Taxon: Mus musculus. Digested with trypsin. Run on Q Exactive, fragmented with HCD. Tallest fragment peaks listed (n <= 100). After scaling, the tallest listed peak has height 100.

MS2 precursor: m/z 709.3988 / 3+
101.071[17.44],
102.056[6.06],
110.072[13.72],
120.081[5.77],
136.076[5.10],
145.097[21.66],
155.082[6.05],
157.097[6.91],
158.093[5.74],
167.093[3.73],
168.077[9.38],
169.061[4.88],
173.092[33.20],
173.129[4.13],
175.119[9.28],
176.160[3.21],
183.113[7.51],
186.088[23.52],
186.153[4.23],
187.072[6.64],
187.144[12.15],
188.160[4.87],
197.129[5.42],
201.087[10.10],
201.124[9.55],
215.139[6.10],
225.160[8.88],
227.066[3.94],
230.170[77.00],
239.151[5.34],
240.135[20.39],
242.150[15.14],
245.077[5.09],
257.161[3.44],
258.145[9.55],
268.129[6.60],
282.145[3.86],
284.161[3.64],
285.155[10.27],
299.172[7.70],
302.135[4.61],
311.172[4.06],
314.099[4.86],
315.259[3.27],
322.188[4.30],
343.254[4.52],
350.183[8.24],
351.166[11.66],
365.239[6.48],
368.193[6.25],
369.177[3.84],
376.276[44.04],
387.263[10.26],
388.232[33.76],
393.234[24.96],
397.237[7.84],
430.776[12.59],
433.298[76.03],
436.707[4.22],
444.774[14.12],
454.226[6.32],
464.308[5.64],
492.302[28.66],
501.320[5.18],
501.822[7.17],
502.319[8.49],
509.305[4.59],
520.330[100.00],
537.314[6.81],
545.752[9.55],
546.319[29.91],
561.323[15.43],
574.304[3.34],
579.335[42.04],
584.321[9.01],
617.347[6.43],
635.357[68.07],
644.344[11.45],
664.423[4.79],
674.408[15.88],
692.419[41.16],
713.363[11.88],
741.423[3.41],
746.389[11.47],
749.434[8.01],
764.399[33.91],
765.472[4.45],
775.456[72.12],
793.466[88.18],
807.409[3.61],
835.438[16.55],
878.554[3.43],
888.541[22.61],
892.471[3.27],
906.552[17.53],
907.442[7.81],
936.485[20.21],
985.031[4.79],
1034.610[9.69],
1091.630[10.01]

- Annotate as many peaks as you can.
  - 376.28: y1 +K(tmt)
- 433.30: y2 +G
- 520.33: y3 +S
- 635.36: y4 +D
- 764.40: y5 +E
- 835.44: y6 +A
- 936.49: y7 +T
- 393.23: b1 +(tmt)-Y
- 492.30: b2 +V
- 579.34: b3 +S
- 692.42: b4 +L
- 793.47: b5 +T
- 906.55: b6 +I
- 1034.61: b7 +Q
- 1091.63: b8 +G
- 502.32: y3-H2O
- 617.35: y4-H2O
- 746.39: y5-H2O
- 561.32: b3-H2O
- 674.41: b4-H2O
- 775.46: b5-H2O
- 888.54: b6-H2O
- 365.24: a1
- 464.31: a2
- 664.42: a4
- 765.47: a5
- 878.55: a6
- 145.10: internal TA-CO
- 155.08: internal TA-H2O
- 157.10: internal GV
- 158.09: internal QG-CO
- 173.09: internal TA
- 173.13: internal SL-CO
- 183.11: internal SL-H2O
- 186.09: internal QG
- 187.14: internal LT-CO
- 197.13: internal LT-H2O
- 201.09: internal AE
- 201.12: internal SL
- 215.14: internal LT
- 227.07: internal ED-H2O
- 240.14: internal GVT-H2O
- 242.15: internal IQ
- 245.08: internal ED
- 258.15: internal GVT
- 285.16: internal QGV
- 299.17: internal IQG
- 302.14: internal TAE
- 101.07: Q immonium
- 102.06: E immonium
- 136.08: Y immonium
- 230.17: tag ion

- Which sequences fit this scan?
  (tmt)-YVSLTIQGVTAEDSGK(tmt) (prob. 0.99)

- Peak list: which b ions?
  b1, b2, b3, b4, b5, b6, b7 and b8.

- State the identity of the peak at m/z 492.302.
  m/z 492.302 represents b2, namely the first 2 residues (YV), charge 1+.